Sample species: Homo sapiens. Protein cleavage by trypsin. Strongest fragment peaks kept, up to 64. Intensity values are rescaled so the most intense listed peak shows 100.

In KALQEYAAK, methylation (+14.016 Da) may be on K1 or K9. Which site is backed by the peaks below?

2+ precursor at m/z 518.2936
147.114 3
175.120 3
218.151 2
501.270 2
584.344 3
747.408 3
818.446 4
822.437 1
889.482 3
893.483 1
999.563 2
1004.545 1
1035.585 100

The modified residue is K1: K(me)ALQEYAAK. The fragment evidence, y1 at 147.114, b5 at 584.344 and b6 at 747.408, agrees with K1 but not with K9.

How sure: 0.90
Peak annotations: 147.114 -> y1 | 218.151 -> y2 | 584.344 -> b5 | 747.408 -> b6 | 818.446 -> b7 | 822.437 -> y7 | 889.482 -> b8 | 893.483 -> y8 | 1035.585 -> parent